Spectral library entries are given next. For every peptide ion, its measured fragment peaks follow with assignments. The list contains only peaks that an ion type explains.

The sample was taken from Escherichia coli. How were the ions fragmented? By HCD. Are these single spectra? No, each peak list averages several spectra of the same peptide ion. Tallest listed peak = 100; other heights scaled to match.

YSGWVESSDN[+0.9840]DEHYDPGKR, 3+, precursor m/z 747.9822
159.091; 21 (Imm-W),
175.119; 11 (y1),
201.123; 2 (internal VE-CO),
216.113; 8 (internal GW-CO),
223.108; 16 (a2),
229.118; 3 (internal VE),
233.092; 4 (b2-H2O),
244.108; 15 (internal GW),
251.102; 9 (b2),
290.113; 11 (b3-H2O),
308.124; 5 (b3),
331.140; 10 (internal SGW),
343.176; 3 (internal GWV),
416.156; 2 (internal HYD),
430.209; 4 (internal SGWV),
436.722; 2 (y7++),
440.261; 3 (y4-NH3),
457.288; 100 (y4),
466.208; 17 (a4),
494.203; 7 (b4),
501.244; 2 (y8++),
558.757; 4 (y9++),
565.277; 3 (a5),
572.315; 6 (y5),
593.271; 3 (b5),
616.270; 6 (y10++),
673.783; 2 (y11++),
717.298; 5 (y12++),
735.378; 7 (y6),
751.811; 2 (y13-H2O++),
760.816; 15 (y13++),
816.332; 9 (y14-H2O++),
825.337; 19 (y14++),
865.866; 2 (y15-H2O++),
872.437; 6 (y7),
874.872; 20 (y15++),
967.911; 2 (y16++),
996.422; 6 (y17++),
1001.481; 7 (y8),
1039.939; 4 (y18++),
1116.511; 4 (y9),
1231.531; 4 (y10),
1346.553; 2 (y11),
1433.594; 2 (y12),
1520.625; 3 (y13),
1649.669; 2 (y14)
Confidence: 99%